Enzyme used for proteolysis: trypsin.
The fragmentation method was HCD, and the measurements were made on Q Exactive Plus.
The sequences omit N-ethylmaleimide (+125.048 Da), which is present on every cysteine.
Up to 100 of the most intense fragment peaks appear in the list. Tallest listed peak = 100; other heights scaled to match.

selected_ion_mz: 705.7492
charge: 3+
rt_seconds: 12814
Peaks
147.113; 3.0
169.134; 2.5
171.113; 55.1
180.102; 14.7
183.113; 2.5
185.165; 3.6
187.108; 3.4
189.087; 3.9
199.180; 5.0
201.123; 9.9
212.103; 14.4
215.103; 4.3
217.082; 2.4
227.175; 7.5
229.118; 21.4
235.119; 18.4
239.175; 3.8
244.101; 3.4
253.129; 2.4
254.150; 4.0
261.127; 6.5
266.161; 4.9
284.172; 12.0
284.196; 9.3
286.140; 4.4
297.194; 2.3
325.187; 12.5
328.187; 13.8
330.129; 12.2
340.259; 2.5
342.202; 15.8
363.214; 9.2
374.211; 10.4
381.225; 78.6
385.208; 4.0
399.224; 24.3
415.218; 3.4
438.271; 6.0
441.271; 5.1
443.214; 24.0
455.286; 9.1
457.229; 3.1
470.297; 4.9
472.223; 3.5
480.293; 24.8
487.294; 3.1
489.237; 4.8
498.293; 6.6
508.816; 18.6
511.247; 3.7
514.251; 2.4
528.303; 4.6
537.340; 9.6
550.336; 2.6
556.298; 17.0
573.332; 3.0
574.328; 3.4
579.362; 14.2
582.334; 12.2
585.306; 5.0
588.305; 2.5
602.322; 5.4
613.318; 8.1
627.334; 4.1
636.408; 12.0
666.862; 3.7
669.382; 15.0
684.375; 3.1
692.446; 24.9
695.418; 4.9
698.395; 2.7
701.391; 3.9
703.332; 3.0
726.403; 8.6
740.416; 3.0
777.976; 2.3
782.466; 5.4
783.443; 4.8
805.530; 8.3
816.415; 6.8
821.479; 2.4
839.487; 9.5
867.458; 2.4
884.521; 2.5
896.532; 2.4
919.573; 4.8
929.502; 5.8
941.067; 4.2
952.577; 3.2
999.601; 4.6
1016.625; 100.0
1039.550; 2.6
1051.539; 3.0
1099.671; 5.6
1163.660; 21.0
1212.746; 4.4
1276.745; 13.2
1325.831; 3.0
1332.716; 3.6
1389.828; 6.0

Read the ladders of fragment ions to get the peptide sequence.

The neutral mass calculated from the precursor m/z 705.7492 and charge 3+ is 2114.226 Da.

Starting from water plus a proton (19.018), the y series reads from the C-terminus:
y1 147.113: +128.095 = K
y2 284.172: +137.059 = H
y3 381.225: +97.053 = P
y4 480.293: +99.068 = V
y5 579.362: +99.069 = V
y6 692.446: +113.084 = L/I
y7 805.530: +113.084 = L/I
y8 919.573: +114.043 = N
y9 1016.625: +97.052 = P
y10 1163.660: +147.035 = M(+15.99)
y11 1276.745: +113.085 = L/I
y12 1389.828: +113.083 = L/I
Spacing between the final y ion and MH+: 725.41 = an unassigned stretch

The b ladder begins at 1.007 (a proton) and is read from the N-terminus:
b2 171.113: +170.106 = maybe A + V, or G + L/I; order not shown
b3 284.196: +113.083 = L/I
b4 399.224: +115.028 = D
b5 498.293: +99.069 = V
b6 613.318: +115.025 = D
b7 726.403: +113.085 = L/I
b8 839.487: +113.084 = L/I
b9 952.577: +113.090 = L/I

Partial sequence: <gap 170.106>LDVDLLLM[Oxidation]PNLLVVPHK. L is written for L/I.

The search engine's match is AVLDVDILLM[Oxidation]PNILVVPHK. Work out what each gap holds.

AV accounts for the 170.106 gap (calc. 170.106).
The whole peptide comes to 2114.217 Da, against 2114.226 measured.

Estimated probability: 0.99
Interpreted peaks:
147.113 → y1
171.113 → b2
187.108 → internal DV-CO
199.180 → internal IL-CO
201.123 → internal LD-CO
212.103 → internal PN
215.103 → internal DV
227.175 → internal IL
229.118 → internal LD
235.119 → internal PH
261.127 → internal LM[Oxidation]
266.161 → y2-H2O
284.172 → y2
284.196 → b3
325.187 → internal PNI
328.187 → internal VLD
330.129 → internal DVD
340.259 → internal ILL
342.202 → internal DIL
363.214 → y3-H2O
374.211 → internal LLM[Oxidation]
381.225 → y3
399.224 → b4
438.271 → internal PNIL
441.271 → internal VDIL
443.214 → internal LDVD
455.286 → internal DILL
470.297 → a5
472.223 → internal LM[Oxidation]PN
480.293 → y4
487.294 → internal ILLM[Oxidation]
498.293 → b5
508.816 → y9++
537.340 → internal PNILV
550.336 → y10-CH4SO++
579.362 → y5
582.334 → y10++
613.318 → b6
636.408 → internal PNILVV
692.446 → y6
695.418 → y12++
726.403 → b7
805.530 → y7
821.479 → b8-H2O
839.487 → b8
919.573 → y8
952.577 → b9
999.601 → y9-NH3
1016.625 → y9
1163.660 → y10
1212.746 → y11-CH4SO
1276.745 → y11
1325.831 → y12-CH4SO
1389.828 → y12